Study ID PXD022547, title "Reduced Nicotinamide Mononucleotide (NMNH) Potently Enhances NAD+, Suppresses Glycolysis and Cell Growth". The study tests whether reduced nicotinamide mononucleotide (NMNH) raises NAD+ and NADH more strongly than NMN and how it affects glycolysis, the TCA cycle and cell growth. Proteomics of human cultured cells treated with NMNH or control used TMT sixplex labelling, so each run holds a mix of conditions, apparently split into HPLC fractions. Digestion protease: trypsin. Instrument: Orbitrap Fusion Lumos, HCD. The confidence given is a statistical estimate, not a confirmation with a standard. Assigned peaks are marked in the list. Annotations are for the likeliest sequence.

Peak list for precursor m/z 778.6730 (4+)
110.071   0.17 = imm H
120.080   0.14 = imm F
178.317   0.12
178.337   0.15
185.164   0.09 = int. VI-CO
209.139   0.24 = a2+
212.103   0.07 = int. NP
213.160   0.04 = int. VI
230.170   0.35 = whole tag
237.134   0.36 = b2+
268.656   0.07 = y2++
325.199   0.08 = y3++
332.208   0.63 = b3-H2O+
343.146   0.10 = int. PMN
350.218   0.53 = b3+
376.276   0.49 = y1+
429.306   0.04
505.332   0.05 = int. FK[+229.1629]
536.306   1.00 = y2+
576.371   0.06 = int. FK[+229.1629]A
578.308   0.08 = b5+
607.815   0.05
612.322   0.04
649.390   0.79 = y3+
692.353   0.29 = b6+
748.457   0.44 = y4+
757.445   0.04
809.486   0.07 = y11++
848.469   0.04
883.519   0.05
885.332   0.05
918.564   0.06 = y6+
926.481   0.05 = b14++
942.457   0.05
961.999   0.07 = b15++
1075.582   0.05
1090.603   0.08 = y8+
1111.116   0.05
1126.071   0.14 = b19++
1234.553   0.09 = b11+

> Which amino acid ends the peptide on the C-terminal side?
K = lysine.

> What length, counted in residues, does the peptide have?
Its length is 24 residues.

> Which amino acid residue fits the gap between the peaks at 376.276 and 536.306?
Gap: 160.030 | Match: cysteine (C) with carbamidomethylation | Residue mass: 160.031

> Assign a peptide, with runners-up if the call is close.
HVIPMNPNTDDLFK[+229.1629]AVGDGIVLC[+57.0215]K[+229.1629] (confidence 0.99)

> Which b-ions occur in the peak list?
b2, b3, b5, b6, b11, b14, b15 and b19.

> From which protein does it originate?
Plastin-3 (PLS3, P13797), residues 145 to 168.

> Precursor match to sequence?
Taking 778.6738 as the calculated m/z, the error equals -1.1 ppm.